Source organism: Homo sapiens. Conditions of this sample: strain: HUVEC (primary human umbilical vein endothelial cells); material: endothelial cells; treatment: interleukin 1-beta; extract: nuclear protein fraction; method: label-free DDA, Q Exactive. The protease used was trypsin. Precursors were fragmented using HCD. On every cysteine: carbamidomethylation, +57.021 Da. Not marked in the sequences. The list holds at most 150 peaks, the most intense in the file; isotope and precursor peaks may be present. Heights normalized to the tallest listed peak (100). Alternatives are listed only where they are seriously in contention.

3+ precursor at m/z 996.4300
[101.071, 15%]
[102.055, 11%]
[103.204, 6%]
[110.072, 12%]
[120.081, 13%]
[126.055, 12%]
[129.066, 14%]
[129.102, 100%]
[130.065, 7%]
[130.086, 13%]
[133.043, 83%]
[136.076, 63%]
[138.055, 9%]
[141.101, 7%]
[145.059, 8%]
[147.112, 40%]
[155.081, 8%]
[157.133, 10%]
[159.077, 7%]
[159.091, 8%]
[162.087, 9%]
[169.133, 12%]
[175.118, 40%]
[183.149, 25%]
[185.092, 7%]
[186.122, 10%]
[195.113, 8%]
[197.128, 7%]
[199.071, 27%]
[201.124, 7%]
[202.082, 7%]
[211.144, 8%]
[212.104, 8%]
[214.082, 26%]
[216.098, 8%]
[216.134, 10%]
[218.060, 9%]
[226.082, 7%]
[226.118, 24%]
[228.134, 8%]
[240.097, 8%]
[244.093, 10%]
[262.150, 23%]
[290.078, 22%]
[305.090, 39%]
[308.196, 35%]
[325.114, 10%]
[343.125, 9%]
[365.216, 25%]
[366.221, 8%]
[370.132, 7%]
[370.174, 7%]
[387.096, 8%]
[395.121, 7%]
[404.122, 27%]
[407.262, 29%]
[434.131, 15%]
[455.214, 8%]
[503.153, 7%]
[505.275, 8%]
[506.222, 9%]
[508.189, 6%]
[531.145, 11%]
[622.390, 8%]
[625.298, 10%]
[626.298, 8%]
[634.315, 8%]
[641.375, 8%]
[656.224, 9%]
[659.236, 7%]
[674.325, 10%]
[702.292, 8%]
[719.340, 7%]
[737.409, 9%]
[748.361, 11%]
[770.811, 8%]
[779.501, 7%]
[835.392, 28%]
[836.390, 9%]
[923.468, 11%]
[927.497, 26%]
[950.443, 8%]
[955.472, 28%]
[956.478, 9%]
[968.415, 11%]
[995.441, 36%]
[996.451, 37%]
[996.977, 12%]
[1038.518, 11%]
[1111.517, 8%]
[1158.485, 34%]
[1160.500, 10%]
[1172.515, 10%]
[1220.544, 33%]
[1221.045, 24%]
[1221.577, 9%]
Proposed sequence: SGCENPPIVSKDWDNEYCSNECVVK via the M+1 peak, 80% or SGCENPPIVSKDWDN[+0.9840]EYCSNECVVK, 5%
Protein: TOX high mobility group box family member 4 (TOX4, O94842)
Position in protein: 575-599
Species: Homo sapiens
Observed mass: 2986.268 Da (M+1 peak)
Ion assignments for the leading candidate: {"147.112": "y1", "505.275": "y4", "634.315": "y5", "748.361": "y6", "835.392": "y7", "1158.485": "y9", "145.059": "b2", "305.090": "b3", "434.131": "b4", "129.102": "y1-H2O", "130.086": "y1-NH3", "531.145": "b5-NH3", "308.196": "int PPI", "404.122": "int CEN", "407.262": "int PPIV", "622.390": "int PPIVSK", "102.055": "E immonium", "133.043": "C(cam) immonium", "136.076": "Y immonium", "159.091": "W immonium", "836.390": "y7 iso1"}